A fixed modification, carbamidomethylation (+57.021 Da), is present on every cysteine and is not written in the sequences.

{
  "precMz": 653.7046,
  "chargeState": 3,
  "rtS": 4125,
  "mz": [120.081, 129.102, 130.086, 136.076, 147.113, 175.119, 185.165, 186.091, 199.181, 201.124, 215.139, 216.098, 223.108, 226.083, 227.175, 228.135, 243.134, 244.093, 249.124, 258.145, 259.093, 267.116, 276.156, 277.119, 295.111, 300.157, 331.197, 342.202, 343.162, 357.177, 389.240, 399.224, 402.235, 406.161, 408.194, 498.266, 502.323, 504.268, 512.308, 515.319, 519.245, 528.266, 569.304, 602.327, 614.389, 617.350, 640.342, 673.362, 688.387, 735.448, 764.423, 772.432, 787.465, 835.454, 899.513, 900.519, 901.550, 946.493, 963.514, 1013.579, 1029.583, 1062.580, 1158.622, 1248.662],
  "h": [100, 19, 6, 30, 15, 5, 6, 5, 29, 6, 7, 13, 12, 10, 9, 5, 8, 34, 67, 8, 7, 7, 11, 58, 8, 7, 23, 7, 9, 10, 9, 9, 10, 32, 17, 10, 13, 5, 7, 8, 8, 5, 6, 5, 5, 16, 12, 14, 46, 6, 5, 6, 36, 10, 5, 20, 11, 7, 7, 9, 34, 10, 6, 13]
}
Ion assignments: 147.113 y1+, 331.197 y3+, 402.235 y4+, 515.319 y5+, 614.389 y6+, 1248.662 y12+, 227.175 b2+, 673.362 b12++, 129.102 y1-H2O+, 130.086 y1-NH3+, 199.181 a2+, 357.177 int. INE, 120.081 Imm-F
First choice: IINELKPDFAGFVLAPSK
Match probability: 90%
Modifications: none
Formula: C93H147N21O25
Intensity explained: 27%
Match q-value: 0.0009
Protein: N-(5'-phosphoribosyl)anthranilate isomerase (trpF, A0A857DI30)
Probably mixed in: FEELVADLIEK (2+, m/z 653.35): 276.156 y2+, 277.119 b2+, 389.240 y3+, 406.161 b3+, 502.323 y4+, 519.245 b4+, 617.350 y5+, 688.387 y6+, 1029.583 y9+, 1158.622 y10+

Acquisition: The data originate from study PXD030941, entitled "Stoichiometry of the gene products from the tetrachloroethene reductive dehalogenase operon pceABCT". The sample is from Dehalobacter restrictus. Protease for the digest: trypsin. MS/MS on Orbitrap Exploris 480, fragmentation by HCD.